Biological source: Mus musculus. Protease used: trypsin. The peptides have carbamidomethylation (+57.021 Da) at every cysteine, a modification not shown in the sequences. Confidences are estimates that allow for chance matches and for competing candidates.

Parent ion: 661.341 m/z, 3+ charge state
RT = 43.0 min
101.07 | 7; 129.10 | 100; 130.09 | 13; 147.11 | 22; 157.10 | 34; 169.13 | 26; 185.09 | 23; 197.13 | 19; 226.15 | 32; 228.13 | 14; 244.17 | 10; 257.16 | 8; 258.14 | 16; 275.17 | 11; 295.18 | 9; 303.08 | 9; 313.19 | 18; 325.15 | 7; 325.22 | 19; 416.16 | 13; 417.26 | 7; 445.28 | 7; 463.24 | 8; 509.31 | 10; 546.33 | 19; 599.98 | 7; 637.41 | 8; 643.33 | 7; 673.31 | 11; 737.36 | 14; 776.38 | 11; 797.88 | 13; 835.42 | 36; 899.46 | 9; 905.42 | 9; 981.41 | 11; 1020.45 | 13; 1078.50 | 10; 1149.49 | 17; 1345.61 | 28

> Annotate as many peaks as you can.
147.11 -> y1, 275.17 -> y2, 445.28 -> y4, 546.33 -> y5, 776.38 -> y7, 905.42 -> y8, 1020.45 -> y9, 1149.49 -> y10, 1345.61 -> y12, 673.31 -> y12^2, 737.36 -> y13^2, 835.42 -> y15^2, 899.46 -> y16^2, 599.98 -> y16^3, 185.09 -> b2, 313.19 -> b3, 157.10 -> b3^2, 509.31 -> b5, 637.41 -> b6, 417.26 -> b8^2, 797.88 -> b15^2, 129.10 -> y1-H2O, 130.09 -> y1-NH3, 257.16 -> y2-H2O, 258.14 -> y2-NH3, 295.18 -> b3-H2O, 169.13 -> int(PV-CO), 197.13 -> int(PV), 226.15 -> int(PK), 325.22 -> int(KPV), 101.07 -> Imm-Q

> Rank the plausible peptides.
SPKPVKPVEDEDDTGLQK (high)